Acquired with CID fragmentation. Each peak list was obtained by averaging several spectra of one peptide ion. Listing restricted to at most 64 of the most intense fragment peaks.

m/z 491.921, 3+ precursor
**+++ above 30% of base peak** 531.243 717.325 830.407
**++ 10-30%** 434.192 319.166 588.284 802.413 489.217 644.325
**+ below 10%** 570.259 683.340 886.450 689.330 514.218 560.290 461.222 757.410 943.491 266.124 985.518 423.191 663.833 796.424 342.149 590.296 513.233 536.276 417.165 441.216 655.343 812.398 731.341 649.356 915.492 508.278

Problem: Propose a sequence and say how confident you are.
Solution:
  FFGHVEILPDGSR - very high

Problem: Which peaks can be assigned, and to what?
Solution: y3 +GSR at 319.166, y4 +D at 434.192, y5 +P at 531.243, y5++ at 266.124, y6 +L at 644.325, y7 +I at 757.410, y8 +E at 886.450, y9 +V at 985.518, y11++ +GH at 590.296, y12++ +F at 663.833, b4 at 489.217, b5 +V at 588.284, b6 +E at 717.325, b7 +I at 830.407, b8 +L at 943.491, y4-NH3 at 417.165, y5-H2O at 513.233, y5-NH3 at 514.218, b7-H2O at 812.398, a4 at 461.222, a5 at 560.290, a6 at 689.330, a7 at 802.413, a8 at 915.492, internal FGH at 342.149, internal GHVE at 423.191, internal FGHV at 441.216

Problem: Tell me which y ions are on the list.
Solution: y3, y4, y5, y6, y7, y8, y9, y11 and y12.

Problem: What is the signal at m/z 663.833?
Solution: At m/z 663.833: y12++, corresponding to the last 12 residues (FGHVEILPDGSR), charge 2+.

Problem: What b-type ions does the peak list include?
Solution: b4, b5, b6, b7 and b8.